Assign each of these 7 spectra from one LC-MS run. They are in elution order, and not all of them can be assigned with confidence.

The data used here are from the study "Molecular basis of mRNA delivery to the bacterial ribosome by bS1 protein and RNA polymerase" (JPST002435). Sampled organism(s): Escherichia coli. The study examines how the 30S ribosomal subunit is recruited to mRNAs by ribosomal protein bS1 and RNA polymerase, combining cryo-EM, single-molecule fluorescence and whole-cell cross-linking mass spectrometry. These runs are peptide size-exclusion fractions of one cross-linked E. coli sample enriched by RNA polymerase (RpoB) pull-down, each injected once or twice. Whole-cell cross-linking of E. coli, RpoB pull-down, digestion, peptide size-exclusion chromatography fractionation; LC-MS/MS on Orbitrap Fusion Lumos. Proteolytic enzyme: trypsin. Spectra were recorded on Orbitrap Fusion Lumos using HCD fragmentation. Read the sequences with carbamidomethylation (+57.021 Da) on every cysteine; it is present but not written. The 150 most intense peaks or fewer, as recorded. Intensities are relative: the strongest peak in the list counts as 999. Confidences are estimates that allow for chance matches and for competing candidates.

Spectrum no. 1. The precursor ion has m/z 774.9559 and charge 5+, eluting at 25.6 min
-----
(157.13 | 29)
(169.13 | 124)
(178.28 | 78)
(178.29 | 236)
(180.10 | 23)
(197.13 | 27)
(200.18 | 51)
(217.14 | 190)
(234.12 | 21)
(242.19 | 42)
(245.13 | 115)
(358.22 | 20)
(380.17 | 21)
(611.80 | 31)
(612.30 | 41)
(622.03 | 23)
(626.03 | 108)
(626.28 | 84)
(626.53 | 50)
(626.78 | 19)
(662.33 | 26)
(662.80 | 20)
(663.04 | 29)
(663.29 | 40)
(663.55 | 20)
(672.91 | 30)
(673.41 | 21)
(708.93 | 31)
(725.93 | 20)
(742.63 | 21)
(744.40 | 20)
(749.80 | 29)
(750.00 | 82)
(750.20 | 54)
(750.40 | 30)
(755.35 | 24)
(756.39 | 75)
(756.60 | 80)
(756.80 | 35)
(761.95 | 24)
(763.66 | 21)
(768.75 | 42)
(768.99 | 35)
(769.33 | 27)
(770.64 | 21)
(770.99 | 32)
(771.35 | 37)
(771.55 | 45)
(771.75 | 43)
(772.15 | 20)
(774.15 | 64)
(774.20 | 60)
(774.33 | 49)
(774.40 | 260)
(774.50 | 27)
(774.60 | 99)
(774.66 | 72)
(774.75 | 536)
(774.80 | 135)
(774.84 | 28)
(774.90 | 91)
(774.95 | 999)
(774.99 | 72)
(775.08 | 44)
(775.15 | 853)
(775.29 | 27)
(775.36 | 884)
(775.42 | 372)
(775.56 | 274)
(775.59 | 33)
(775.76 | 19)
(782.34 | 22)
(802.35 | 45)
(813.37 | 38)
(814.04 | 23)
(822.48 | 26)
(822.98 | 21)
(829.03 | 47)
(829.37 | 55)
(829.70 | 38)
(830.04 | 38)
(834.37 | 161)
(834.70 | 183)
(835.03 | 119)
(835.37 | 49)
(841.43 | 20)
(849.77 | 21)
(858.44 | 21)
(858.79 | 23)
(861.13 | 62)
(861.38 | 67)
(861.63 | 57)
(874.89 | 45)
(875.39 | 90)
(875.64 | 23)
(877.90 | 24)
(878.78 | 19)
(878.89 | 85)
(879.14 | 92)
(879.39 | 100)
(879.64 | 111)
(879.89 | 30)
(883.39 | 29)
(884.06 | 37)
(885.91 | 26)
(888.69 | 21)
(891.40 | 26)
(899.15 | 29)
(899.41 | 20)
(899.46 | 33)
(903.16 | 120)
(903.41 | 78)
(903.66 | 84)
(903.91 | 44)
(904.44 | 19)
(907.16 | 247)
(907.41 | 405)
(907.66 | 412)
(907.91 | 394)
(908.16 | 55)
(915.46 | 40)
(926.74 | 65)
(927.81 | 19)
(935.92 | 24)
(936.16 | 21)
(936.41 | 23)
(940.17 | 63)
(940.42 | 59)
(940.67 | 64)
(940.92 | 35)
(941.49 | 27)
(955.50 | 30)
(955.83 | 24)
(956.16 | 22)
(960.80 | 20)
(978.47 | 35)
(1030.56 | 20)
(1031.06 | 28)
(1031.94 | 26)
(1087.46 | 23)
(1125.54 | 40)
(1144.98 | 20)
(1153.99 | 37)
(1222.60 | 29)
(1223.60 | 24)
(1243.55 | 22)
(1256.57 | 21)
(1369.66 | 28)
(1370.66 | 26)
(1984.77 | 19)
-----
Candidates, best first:
#1 LMLANGQHEVEFPVDQCMNFHADNLSLHENGM(ox)R with an M+1 precursor (50%)
Matched peaks: 217.14 = a2+, 245.13 = b2+, 358.22 = b3+, 380.17 = y6++, 611.80 = b11++, 612.30 = b11++ 13C, 725.93 = y31^5, 755.35 = y13++, 761.95 = p-CH4SO^5, 768.99 = y19+++, 769.33 = y19+++ 13C, 771.35 = p-NH3^5, 771.55 = p-NH3^5 13C, 771.75 = p-NH3^5 13C2, 774.75 = p^5, 834.37 = y21+++, 834.70 = y21+++ 13C, 835.03 = y21+++ 13C2, 835.37 = y21+++ 13C3, 883.39 = y22+++, 885.91 = y15++, 1222.60 = b11+, 1223.60 = b11+ 13C, 1369.66 = b12+, 1370.66 = b12+ 13C

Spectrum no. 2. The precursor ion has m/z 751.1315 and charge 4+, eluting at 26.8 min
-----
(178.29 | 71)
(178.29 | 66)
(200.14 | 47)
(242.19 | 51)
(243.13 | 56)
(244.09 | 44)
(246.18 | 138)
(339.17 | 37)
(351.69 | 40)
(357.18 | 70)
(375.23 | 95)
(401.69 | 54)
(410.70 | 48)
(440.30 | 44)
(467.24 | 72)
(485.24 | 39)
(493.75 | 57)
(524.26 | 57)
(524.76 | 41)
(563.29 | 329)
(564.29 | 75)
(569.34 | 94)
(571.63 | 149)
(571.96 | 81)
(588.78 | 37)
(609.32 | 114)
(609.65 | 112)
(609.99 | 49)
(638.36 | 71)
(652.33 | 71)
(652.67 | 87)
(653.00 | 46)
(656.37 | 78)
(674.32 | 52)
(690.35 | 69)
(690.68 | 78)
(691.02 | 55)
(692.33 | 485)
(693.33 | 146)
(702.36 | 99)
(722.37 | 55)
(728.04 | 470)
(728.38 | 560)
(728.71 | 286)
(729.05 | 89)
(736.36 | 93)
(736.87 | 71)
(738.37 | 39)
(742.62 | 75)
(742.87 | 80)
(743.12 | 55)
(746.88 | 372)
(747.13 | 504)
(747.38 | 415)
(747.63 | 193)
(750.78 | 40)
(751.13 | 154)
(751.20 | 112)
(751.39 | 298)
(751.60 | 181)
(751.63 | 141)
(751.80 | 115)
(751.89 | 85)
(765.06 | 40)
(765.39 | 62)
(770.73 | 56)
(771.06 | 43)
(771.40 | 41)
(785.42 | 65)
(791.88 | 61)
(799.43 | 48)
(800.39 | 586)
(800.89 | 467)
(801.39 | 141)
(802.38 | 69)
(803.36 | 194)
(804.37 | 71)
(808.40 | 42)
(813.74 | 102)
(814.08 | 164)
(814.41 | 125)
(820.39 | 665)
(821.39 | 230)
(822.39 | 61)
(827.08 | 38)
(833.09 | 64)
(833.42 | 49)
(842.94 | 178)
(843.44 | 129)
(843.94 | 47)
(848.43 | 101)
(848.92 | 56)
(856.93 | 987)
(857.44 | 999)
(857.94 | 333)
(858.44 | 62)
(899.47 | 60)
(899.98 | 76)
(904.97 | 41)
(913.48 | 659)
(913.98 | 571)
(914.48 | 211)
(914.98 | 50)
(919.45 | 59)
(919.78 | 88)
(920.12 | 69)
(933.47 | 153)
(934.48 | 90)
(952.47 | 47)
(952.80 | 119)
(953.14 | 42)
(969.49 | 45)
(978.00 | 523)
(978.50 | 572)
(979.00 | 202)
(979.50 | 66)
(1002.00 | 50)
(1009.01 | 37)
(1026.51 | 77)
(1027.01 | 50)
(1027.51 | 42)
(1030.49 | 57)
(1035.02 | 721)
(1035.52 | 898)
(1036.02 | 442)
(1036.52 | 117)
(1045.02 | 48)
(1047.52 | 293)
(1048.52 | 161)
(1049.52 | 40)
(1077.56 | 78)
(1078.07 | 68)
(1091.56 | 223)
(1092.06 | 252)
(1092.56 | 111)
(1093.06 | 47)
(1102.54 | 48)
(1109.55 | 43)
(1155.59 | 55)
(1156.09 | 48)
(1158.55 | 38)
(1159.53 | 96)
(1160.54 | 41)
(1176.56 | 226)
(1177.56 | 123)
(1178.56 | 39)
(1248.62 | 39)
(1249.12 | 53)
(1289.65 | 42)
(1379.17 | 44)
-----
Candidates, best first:
#1 RAVIESENSAE(me)RDQLLENLQEGMEVK (40%)
#2 RAVIESENSAER(me)DQLLENLQEGMEVK (20%)
#3 RAVIESE(me)NSAERDQLLENLQEGMEVK (15%)
#4 RAVIESENSAERD(me)QLLENLQEGMEVK (15%)
Localization is not certain.
Matched peaks for the leading candidate: 243.13 = int(IE), 244.09 = int(EN), 246.18 = y2+, 357.18 = int(DQL), 375.23 = y3+, 401.69 = y7-H2O++, 410.70 = y7++, 440.30 = b4+, 467.24 = y8++, 485.24 = b9-NH3++, 493.75 = b9++, 524.26 = y9++, 524.76 = y9++ 13C, 563.29 = y5+, 564.29 = y5+ 13C, 569.34 = b5+, 571.63 = b15+++, 571.96 = b15+++ 13C, 588.78 = y10++, 609.32 = b16+++, 609.65 = b16+++ 13C, 609.99 = b16+++ 13C2, 638.36 = b6-H2O+, 652.33 = b17+++, 652.67 = b17+++ 13C, 653.00 = b17+++ 13C2, 656.37 = b6+, 674.32 = y6-H2O+, 690.35 = b18+++, 690.68 = b18+++ 13C, 691.02 = b18+++ 13C2, 692.33 = y6+, 693.33 = y6+ 13C, 728.04 = b19+++, 728.38 = b19+++ 13C, 728.71 = b19+++ 13C2, 729.05 = b19+++ 13C3, 736.36 = b13++, 736.87 = b13++ 13C, 746.88 = p-NH3++++, 747.13 = p-NH3++++ 13C, 747.38 = p-NH3++++ 13C2, 747.63 = p-NH3++++ 13C3, 751.13 = p++++, 751.39 = p++++ 13C, 770.73 = b20+++, 771.06 = b20+++ 13C, 771.40 = b20+++ 13C2, 785.42 = b7+, 791.88 = b14-NH3++, 800.39 = b14++, 800.89 = b14++ 13C, 801.39 = b14++ 13C2, 802.38 = y7-H2O+, 803.36 = y7-NH3+, 804.37 = y7-NH3+ 13C, 813.74 = b21+++, 814.08 = b21+++ 13C, 814.41 = b21+++ 13C2, 820.39 = y7+, 821.39 = y7+ 13C, 822.39 = y7+ 13C2, 848.43 = b15-NH3++, 848.92 = b15-NH3++ 13C, 856.93 = b15++, 857.44 = b15++ 13C, 857.94 = b15++ 13C2, 858.44 = b15++ 13C3, 904.97 = b16-NH3++, 913.48 = b16++, 913.98 = b16++ 13C, 914.48 = b16++ 13C2, 914.98 = b16++ 13C3, 919.45 = b24+++, 919.78 = b24+++ 13C, 920.12 = b24+++ 13C2, 933.47 = y8+, 934.48 = y8+ 13C, 952.47 = b25+++, 952.80 = b25+++ 13C, 953.14 = b25+++ 13C2, 969.49 = b17-NH3++, 978.00 = b17++, 978.50 = b17++ 13C, 979.00 = b17++ 13C2, 979.50 = b17++ 13C3, 1026.51 = b18-NH3++, 1027.01 = b18-NH3++ 13C, 1027.51 = b18-NH3++ 13C2, 1030.49 = y9-NH3+, 1035.02 = b18++, 1035.52 = b18++ 13C, 1036.02 = b18++ 13C2, 1036.52 = b18++ 13C3, 1047.52 = y9+, 1048.52 = y9+ 13C, 1049.52 = y9+ 13C2, 1091.56 = b19++, 1092.06 = b19++ 13C, 1092.56 = b19++ 13C2, 1093.06 = b19++ 13C3, 1155.59 = b20++, 1156.09 = b20++ 13C, 1158.55 = y10-H2O+, 1159.53 = y10-NH3+, 1160.54 = y10-NH3+ 13C, 1176.56 = y10+, 1177.56 = y10+ 13C, 1178.56 = y10+ 13C2, 1248.62 = b22++, 1249.12 = b22++ 13C, 1289.65 = y11+

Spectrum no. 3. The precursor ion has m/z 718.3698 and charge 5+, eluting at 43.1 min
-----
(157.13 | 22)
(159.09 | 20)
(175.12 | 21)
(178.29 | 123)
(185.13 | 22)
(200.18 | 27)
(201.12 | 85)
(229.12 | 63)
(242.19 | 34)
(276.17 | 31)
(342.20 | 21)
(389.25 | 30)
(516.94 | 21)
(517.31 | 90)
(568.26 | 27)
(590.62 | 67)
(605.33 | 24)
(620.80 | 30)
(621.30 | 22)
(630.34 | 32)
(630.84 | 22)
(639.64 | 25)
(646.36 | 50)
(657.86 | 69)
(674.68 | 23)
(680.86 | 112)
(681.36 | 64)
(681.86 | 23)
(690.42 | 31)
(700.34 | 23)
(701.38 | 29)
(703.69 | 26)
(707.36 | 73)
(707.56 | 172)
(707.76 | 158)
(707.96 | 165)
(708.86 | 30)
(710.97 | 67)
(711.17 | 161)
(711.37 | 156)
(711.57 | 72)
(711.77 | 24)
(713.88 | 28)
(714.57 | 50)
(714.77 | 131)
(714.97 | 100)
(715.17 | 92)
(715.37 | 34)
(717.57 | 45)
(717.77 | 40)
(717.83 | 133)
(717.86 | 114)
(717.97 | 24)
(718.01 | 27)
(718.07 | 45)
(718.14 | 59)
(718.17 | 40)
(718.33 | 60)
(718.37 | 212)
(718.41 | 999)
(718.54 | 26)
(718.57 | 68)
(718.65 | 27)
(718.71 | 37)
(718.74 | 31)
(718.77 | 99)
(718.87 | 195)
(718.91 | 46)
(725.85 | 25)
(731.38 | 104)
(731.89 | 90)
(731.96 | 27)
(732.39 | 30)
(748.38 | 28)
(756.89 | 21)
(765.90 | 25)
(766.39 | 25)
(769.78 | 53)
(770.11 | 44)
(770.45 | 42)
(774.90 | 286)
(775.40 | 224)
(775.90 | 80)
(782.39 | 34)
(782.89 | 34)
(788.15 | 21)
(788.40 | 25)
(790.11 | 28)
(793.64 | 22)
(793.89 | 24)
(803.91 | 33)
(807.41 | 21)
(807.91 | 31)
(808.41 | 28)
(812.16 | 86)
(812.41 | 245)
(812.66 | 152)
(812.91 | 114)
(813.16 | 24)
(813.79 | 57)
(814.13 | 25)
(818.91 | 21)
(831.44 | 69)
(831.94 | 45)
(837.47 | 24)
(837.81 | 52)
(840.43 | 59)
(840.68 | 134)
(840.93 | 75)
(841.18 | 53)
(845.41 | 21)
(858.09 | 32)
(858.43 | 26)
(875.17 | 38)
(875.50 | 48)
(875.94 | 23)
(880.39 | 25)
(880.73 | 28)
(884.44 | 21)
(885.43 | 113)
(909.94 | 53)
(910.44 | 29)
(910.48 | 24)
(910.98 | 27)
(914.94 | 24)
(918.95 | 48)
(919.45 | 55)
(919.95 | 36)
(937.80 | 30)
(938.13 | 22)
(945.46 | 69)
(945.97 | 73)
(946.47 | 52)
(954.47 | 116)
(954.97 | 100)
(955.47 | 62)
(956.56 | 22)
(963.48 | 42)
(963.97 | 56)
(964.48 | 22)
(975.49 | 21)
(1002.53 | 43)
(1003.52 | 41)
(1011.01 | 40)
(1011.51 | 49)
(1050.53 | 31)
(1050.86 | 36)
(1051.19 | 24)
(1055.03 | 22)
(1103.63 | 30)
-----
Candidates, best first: unassigned

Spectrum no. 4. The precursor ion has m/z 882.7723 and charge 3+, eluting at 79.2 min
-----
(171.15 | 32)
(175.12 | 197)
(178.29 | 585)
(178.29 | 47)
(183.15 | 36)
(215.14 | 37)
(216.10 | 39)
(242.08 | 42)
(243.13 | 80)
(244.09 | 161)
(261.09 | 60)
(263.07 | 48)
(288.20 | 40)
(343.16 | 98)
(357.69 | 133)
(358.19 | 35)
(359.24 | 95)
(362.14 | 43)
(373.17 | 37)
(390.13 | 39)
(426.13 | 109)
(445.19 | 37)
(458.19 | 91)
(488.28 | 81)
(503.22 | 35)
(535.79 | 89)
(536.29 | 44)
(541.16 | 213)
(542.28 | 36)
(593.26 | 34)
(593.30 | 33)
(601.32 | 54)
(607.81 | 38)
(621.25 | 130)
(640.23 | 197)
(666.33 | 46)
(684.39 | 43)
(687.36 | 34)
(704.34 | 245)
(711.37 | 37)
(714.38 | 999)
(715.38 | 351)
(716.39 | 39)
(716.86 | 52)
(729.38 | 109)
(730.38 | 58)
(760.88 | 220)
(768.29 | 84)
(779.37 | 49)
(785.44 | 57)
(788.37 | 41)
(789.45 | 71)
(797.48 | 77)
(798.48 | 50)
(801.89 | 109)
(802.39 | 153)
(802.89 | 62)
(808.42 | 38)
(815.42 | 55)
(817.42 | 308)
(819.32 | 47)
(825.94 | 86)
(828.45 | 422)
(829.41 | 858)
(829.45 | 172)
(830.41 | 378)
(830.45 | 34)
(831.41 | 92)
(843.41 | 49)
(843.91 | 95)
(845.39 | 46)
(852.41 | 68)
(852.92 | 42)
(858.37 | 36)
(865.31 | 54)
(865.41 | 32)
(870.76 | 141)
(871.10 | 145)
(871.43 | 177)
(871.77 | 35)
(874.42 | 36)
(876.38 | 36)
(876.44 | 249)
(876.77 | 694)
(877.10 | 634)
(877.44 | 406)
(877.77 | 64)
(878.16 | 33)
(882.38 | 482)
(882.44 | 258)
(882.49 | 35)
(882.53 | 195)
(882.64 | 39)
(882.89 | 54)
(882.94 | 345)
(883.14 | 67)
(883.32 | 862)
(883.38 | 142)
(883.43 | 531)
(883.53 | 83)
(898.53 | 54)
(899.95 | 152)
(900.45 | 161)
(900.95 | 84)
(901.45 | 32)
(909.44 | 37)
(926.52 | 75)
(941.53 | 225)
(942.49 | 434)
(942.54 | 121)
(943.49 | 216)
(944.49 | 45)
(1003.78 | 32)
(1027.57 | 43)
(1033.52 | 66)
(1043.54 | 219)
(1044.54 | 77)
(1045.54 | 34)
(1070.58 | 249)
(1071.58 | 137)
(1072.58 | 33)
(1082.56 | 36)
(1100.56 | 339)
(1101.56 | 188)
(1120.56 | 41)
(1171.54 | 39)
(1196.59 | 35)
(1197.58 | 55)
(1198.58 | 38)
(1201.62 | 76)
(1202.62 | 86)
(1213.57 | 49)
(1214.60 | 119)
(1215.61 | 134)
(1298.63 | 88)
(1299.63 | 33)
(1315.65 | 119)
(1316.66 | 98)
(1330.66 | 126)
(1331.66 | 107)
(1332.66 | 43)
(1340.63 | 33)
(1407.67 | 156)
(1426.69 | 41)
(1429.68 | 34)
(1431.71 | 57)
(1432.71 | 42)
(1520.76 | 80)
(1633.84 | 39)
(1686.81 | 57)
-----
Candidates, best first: not identified

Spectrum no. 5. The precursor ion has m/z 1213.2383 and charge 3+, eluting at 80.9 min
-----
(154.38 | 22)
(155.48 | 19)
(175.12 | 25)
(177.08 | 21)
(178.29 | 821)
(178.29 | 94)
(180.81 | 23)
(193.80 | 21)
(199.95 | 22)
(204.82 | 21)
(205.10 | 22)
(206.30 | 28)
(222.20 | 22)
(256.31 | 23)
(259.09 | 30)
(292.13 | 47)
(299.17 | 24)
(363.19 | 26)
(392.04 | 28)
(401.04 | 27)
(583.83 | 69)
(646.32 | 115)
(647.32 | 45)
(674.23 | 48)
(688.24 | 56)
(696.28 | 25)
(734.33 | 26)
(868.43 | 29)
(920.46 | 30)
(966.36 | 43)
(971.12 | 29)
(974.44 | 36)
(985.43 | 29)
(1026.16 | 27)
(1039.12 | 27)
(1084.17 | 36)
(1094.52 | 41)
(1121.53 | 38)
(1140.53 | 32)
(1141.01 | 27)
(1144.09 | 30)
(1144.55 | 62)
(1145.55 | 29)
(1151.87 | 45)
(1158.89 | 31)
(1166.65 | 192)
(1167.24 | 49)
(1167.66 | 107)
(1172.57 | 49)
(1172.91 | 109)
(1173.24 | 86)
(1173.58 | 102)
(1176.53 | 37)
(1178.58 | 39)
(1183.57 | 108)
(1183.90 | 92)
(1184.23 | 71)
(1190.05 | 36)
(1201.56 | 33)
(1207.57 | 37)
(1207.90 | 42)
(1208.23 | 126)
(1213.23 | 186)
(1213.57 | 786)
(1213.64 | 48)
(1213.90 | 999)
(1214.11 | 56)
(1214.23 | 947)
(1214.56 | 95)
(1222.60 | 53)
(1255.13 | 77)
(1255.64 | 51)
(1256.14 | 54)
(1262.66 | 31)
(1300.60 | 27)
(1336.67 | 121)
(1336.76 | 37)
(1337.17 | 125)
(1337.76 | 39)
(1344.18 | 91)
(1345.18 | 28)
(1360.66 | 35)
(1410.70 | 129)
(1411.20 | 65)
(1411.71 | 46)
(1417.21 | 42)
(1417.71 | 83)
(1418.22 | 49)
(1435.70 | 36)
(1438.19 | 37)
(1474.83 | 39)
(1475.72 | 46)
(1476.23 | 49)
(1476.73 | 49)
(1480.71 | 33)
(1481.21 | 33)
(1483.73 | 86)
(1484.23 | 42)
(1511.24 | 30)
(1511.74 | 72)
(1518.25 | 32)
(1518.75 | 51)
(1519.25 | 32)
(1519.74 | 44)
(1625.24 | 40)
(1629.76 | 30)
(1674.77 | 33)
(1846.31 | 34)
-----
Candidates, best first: no confident match

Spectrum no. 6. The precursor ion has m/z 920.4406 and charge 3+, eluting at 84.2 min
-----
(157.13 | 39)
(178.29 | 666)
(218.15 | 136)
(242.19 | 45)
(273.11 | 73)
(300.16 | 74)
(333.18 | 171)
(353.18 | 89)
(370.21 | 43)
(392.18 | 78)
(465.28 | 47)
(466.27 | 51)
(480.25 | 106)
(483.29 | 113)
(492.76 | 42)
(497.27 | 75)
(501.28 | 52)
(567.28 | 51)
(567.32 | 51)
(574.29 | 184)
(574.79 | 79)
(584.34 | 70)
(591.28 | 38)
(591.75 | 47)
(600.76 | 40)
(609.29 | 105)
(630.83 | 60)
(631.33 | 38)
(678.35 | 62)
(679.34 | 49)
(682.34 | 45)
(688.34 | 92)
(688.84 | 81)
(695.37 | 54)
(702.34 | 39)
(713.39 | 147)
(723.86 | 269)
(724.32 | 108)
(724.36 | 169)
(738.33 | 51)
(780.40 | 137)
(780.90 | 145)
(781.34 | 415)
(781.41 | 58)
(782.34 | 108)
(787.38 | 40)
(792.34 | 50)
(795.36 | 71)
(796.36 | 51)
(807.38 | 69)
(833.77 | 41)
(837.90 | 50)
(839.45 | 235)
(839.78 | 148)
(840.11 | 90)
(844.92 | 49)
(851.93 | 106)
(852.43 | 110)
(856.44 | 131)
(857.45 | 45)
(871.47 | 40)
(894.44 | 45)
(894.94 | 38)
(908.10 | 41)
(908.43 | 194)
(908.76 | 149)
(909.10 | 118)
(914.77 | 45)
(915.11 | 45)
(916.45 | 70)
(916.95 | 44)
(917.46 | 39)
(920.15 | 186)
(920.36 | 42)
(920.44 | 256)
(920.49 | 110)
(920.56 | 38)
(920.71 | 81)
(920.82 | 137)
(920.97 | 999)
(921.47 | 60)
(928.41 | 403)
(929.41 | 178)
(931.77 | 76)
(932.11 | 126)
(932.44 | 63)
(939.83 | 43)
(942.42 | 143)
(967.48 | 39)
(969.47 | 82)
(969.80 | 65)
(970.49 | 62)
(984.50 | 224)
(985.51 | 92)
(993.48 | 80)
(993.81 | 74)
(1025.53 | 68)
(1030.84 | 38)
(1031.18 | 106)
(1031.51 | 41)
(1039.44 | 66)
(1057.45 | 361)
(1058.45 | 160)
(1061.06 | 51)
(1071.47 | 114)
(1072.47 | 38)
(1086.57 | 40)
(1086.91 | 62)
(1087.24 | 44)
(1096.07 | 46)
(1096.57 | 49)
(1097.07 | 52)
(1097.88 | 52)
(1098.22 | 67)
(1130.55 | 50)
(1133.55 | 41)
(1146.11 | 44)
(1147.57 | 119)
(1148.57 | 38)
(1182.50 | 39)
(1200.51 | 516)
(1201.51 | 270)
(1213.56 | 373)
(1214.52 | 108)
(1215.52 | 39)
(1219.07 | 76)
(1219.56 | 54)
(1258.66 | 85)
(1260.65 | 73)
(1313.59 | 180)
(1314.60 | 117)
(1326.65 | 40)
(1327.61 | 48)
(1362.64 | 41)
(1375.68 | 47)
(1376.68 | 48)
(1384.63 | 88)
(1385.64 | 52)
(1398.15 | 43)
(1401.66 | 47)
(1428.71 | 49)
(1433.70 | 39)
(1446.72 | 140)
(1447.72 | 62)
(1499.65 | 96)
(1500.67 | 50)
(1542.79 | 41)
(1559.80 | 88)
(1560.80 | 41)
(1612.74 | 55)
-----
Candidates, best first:
#1 QQILTEE(me)QYLDALE(me)EFGDEFDAK (80%)
#2 QQILTEE(me)QYLDALEE(me)FGDEFDAK (5%)
Localization is not certain.
Matched peaks for the leading candidate: 218.15 = y2+, 273.11 = int(EE(me)), 300.16 = int(LDA), 333.18 = y3+, 353.18 = b3-NH3+, 370.21 = b3+, 392.18 = int(YLD), 465.28 = b4-H2O+, 466.27 = b4-NH3+, 480.25 = y4+, 483.29 = b4+, 567.32 = b5-NH3+, 584.34 = b5+, 591.28 = y5-H2O+, 591.75 = y10-H2O++, 600.76 = y10++, 609.29 = y5+, 695.37 = b6-H2O+, 713.39 = b6+, 724.32 = y6+, 781.34 = y7+, 782.34 = y7+ 13C, 856.44 = b7+, 857.45 = b7+ 13C, 920.44 = p+++, 928.41 = y8+, 929.41 = y8+ 13C, 967.48 = b8-NH3+, 984.50 = b8+, 985.51 = b8+ 13C, 1039.44 = y9-H2O+, 1057.45 = y9+, 1058.45 = y9+ 13C, 1130.55 = b9-NH3+, 1147.57 = b9+, 1148.57 = b9+ 13C, 1182.50 = y10-H2O+, 1200.51 = y10+, 1201.51 = y10+ 13C, 1260.65 = b10+, 1313.59 = y11+, 1314.60 = y11+ 13C, 1375.68 = b11+, 1376.68 = b11+ 13C, 1384.63 = y12+, 1385.64 = y12+ 13C, 1428.71 = b12-H2O+, 1446.72 = b12+, 1447.72 = b12+ 13C, 1499.65 = y13+, 1500.67 = y13+ 13C, 1542.79 = b13-NH3+, 1559.80 = b13+, 1560.80 = b13+ 13C, 1612.74 = y14+

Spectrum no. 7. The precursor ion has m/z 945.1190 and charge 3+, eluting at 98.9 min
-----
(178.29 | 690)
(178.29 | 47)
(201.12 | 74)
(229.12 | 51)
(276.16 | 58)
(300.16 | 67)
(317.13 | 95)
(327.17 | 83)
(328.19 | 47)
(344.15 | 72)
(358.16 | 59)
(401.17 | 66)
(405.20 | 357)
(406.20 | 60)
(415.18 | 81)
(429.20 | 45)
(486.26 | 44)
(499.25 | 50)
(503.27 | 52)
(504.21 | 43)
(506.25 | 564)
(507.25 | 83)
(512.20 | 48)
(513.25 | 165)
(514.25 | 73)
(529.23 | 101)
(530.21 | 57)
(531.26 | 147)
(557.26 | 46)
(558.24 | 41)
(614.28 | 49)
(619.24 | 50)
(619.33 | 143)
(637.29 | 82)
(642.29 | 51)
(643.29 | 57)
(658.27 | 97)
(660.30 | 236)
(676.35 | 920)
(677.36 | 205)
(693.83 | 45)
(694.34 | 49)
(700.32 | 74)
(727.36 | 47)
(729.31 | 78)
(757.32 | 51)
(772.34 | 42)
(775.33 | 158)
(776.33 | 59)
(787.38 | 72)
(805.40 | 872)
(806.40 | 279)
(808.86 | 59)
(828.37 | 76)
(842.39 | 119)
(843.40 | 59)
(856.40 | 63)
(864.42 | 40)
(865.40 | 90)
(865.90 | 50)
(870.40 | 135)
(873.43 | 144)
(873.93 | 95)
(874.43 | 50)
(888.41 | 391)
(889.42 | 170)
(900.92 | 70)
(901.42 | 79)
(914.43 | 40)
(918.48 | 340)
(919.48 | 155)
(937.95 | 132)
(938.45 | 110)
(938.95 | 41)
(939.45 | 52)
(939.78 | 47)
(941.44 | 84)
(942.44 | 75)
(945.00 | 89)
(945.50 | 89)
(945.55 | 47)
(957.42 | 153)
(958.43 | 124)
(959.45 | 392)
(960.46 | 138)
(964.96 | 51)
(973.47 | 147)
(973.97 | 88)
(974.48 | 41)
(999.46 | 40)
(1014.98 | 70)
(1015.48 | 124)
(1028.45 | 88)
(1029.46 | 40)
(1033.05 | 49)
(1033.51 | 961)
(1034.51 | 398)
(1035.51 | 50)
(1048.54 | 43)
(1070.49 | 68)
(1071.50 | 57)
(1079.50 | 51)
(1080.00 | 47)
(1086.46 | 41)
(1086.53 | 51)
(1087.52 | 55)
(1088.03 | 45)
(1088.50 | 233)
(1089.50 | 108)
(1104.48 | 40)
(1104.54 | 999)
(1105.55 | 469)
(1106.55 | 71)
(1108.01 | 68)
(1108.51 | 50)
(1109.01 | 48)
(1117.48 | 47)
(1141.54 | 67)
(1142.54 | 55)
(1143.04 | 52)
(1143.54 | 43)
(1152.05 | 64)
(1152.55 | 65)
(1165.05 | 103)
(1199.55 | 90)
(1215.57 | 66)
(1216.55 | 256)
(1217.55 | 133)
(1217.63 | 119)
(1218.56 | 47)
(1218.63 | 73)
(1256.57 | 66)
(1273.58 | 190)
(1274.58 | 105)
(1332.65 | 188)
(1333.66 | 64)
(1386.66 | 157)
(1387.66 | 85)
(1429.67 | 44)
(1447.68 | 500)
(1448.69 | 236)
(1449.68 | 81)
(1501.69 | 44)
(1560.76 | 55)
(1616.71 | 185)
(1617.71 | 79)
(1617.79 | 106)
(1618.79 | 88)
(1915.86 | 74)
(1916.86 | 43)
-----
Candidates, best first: no confident match